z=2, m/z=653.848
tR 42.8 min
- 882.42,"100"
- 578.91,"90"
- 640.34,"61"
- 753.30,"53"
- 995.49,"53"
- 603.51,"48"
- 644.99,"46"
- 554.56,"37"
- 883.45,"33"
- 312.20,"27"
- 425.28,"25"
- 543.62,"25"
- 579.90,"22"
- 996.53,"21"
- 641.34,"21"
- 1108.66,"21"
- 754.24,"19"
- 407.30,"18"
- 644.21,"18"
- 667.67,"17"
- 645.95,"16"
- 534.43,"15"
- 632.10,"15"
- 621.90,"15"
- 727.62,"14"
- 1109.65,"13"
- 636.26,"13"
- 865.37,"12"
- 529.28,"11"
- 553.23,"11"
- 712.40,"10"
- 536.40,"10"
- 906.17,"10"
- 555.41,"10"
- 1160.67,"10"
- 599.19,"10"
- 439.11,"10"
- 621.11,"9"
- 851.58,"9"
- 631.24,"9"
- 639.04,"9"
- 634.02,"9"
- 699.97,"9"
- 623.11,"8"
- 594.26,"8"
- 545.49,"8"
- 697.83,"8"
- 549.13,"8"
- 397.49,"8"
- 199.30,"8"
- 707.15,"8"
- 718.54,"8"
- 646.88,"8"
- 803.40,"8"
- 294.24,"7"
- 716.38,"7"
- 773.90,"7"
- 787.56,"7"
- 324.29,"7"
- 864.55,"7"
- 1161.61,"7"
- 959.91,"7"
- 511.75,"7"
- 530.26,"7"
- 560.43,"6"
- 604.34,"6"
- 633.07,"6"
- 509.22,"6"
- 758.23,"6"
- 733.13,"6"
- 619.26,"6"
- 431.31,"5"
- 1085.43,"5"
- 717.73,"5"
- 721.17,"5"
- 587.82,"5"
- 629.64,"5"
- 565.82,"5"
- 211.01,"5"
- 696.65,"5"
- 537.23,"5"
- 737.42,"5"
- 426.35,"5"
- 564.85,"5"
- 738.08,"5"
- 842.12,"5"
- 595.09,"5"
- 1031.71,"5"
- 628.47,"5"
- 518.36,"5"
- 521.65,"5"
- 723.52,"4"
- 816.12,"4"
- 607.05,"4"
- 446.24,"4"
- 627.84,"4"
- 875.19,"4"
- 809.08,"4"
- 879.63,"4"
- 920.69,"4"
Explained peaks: 439.11 = y3 +YEK, 553.23 = y4 +N, 640.34 = y5 +S, 753.30 = y6 +L, 882.42 = y7 +E, 995.49 = y8 +L, 1108.66 = y9 +L, 603.51 = y10++ +P, 199.30 = b2 +TP, 312.20 = b3 +L, 425.28 = b4 +L, 1031.71 = b9, 1160.67 = b10 +E, 864.55 = y7-H2O, 865.37 = y7-NH3, 294.24 = b3-H2O, 407.30 = b4-H2O, 536.40 = b5-H2O, 851.58 = b8-NH3, 554.56 = b5 or y9++, 644.99 = prec-H2O++, 426.35 = b4 isotope, 641.34 = y5 isotope, 754.24 = y6 isotope, 883.45 = y7 isotope, 996.53 = y8 isotope, 1109.65 = y9 isotope, 1161.61 = b10 isotope
Proposed peptides:
1. TPLLELSNYEK	high, 99%
Chemical formula: C59H95N13O20 | Bonds covered: 10 of 10 | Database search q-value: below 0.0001 | Precursor neutral mass: 1305.681 Da | Residues whose order the peaks leave open: none

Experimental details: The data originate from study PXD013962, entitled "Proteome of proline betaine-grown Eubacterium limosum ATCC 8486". Sample: Eubacterium limosum. The study asks which enzymes let the human gut acetogen Eubacterium limosum demethylate proline betaine to N-methyl proline. Cells grown on defined medium with proline betaine were profiled by proteomics, and the proteomes were compared with lactate-grown cells to find the proline betaine:tetrahydrofolate methyltransferase system. Sample details: strain: ATCC 8486; material: cells; medium: defined medium with 50 mM proline betaine; treatment: growth substrate proline betaine. Protein cleavage by trypsin. Instrument = Orbitrap Fusion. Expect fragment mass errors of up to 0.5 m/z.